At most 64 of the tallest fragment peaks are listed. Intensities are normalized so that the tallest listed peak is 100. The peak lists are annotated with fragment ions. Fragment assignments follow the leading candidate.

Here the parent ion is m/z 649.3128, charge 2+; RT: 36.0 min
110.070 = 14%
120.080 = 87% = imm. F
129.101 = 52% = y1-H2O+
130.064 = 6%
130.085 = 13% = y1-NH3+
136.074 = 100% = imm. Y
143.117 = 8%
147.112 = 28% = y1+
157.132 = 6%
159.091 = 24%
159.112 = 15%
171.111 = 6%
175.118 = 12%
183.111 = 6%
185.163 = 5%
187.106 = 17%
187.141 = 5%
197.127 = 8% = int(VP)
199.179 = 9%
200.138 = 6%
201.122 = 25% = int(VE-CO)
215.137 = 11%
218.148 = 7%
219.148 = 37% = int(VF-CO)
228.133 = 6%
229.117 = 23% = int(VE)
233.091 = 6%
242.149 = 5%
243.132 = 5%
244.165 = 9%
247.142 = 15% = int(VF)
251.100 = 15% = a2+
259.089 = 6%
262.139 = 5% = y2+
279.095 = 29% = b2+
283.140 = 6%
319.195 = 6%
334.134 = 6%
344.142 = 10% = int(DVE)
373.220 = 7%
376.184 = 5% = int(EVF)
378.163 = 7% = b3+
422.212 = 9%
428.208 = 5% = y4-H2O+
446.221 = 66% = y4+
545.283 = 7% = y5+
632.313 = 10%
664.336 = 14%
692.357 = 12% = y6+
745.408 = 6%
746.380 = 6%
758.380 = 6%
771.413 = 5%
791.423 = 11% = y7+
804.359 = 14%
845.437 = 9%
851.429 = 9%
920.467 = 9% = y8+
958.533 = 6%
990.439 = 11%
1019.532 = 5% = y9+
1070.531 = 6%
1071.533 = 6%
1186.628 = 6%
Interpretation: YDVEVFVPSDK - strong, 90%
Chemical formula: C60H88N12O20
Theoretical neutral mass: 1296.6238 Da
Matched intensity: 63%
Bonds covered: 8 of 10
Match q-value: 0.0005

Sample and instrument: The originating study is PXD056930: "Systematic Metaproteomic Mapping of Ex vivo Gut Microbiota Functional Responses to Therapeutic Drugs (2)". The study tests how 312 therapeutic compounds affect the metaproteomes of six ex vivo cultured human gut microbiota, looking at functional redundancy and antimicrobial resistance proteins. This deposit holds two label-free runs from the drug-screen plates. Conditions of this sample: organism: human gut metagenome; material: feces (ex vivo cultured gut microbiota). The peptides come from proteins digested with trypsin. Instrument and fragmentation method: Orbitrap Exploris 480, HCD.